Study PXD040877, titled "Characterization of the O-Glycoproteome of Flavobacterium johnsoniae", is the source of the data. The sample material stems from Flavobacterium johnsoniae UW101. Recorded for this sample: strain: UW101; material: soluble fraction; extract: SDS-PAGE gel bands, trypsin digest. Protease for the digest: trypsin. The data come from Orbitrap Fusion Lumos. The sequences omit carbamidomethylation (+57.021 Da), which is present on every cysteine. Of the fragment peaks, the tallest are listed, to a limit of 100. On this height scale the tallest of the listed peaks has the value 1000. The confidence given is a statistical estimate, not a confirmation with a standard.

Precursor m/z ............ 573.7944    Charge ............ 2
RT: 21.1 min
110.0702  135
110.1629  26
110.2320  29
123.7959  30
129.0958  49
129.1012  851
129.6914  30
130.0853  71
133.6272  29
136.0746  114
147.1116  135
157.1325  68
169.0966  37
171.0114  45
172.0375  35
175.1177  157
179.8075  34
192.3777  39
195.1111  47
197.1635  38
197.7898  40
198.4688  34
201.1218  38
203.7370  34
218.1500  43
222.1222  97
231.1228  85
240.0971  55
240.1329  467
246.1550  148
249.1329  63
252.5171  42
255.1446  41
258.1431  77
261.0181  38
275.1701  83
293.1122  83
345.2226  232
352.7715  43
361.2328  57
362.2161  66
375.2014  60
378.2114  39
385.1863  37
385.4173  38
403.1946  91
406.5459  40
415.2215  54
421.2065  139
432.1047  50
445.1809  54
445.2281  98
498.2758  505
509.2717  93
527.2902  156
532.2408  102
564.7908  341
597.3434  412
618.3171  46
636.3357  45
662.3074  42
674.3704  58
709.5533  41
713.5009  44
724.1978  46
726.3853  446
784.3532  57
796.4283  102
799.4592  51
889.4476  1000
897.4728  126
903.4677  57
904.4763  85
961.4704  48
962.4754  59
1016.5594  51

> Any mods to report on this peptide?
Yes, it bears oxidation on H6.

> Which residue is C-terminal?
It is arginine (R).

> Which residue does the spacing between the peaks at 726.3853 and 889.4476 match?
A gap of 163.0623 fits tyrosine (Y), residue mass 163.0633.

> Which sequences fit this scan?
EKYEVH[Oxidation]VAR
Confidence: very likely, 90%
Other candidates: -

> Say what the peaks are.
{"imm(H)": 110.07, "imm(Y)": 136.07, "y(1)": 175.12, "b(2)-H2O": 240.13, "y(2)": 246.16, "b(2)": 258.14, "int. YE": 293.11, "y(3)": 345.22, "b(3)-H2O": 403.19, "b(3)": 421.21, "y(7)^2": 445.23, "y(4)": 498.28, "y(8)^2": 509.27, "b(4)-H2O": 532.24, "p-H2O^2": 564.79, "y(5)": 597.34, "y(6)": 726.39, "b(6)-H2O": 784.35, "y(7)": 889.45}

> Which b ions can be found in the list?
b2 and b3.

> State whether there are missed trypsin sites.
Missed cleavage count: 1; located after K2.

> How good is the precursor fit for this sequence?
The mass error is -7.6 ppm, as the calculated m/z is 573.7987.